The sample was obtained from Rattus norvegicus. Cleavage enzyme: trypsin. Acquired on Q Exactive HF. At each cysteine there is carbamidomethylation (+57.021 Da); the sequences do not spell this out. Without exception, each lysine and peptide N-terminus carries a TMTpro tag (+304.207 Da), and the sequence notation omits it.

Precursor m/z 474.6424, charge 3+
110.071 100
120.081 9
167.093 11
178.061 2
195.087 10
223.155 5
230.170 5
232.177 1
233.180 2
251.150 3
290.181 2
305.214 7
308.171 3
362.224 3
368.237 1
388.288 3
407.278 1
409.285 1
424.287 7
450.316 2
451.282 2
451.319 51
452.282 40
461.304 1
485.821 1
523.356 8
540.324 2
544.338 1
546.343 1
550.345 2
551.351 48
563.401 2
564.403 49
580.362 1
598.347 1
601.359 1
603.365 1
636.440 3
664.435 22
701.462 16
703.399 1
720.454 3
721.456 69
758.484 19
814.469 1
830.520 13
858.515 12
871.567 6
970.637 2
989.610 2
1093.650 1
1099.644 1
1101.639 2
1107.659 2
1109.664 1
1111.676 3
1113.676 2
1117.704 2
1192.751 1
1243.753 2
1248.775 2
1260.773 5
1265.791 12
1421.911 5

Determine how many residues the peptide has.
The peptide is 7 residues long.

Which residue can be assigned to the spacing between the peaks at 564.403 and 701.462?
The gap equals 137.059 and corresponds to histidine (H), which has a residue mass of 137.059.

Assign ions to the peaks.
y1 +K: 451.319
y2 +L: 564.403
y3 +H: 701.462
y4 +G: 758.484
y5 +I: 871.567
y6 +V: 970.637
y6 2+: 485.821
b1 +F: 452.282
b2 +V: 551.351
b3 +I: 664.435
b4 +G: 721.456
b5 +H: 858.515
a1: 424.287
a2: 523.356
a3: 636.440
a5: 830.520
parent: 1421.911
int GH-CO: 167.093
int GH: 195.087
int HL-CO: 223.155
int HL: 251.150
int IGH: 308.171
imm H: 110.071
imm F: 120.081
tag ion: 305.214

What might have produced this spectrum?
FVIGHLK
Confidence: 0.99
Alternative assignments: none

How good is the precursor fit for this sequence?
Error +0.2 ppm vs. calculated m/z 474.6423.

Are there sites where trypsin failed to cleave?
Missed cleavages: none.